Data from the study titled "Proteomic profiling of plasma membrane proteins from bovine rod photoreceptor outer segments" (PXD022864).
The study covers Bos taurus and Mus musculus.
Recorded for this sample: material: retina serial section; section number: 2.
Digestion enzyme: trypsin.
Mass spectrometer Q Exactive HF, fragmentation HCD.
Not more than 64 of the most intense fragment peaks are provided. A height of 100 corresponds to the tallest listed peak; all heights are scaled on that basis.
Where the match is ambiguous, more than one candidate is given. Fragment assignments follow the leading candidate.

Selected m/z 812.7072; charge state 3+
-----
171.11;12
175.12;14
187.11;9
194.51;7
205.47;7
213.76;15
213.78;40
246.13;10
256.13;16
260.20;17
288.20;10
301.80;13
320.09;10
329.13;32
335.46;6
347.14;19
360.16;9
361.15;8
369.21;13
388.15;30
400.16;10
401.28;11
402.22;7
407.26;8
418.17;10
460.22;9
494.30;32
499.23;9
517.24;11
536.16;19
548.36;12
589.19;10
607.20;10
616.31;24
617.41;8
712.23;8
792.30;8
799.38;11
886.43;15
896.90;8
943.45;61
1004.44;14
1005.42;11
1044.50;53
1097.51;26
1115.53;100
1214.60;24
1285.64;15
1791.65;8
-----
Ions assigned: [(260.20, "y2"), (407.26, "y3"), (494.30, "y4"), (886.43, "y7"), (943.45, "y8"), (1044.50, "y9"), (1115.53, "y10"), (1214.60, "y11"), (1285.64, "y12"), (187.11, "b2"), (347.14, "b3"), (460.22, "b4"), (517.24, "b5"), (616.31, "b6"), (1004.44, "b10"), (1097.51, "y10-H2O"), (329.13, "b3-H2O"), (499.23, "b5-H2O"), (171.11, "int. LG"), (320.09, "int. DGM(+15.99)"), (361.15, "int. SC(+57.02)L"), (418.17, "int. SC(+57.02)LG")]
Matches:
1. VSC(+57.02)LGVTDDGM(+15.99)AVATGSW(+3.99)DSFLK, probability 0.85
PTMs: carbamidomethylation on C3, oxidation on M11 and oxidation to kynurenine on W18 | Formula: C103H162N26O38S2 | Calculated mass: 2435.0985 Da | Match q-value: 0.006 | Observed mass: 2435.100 Da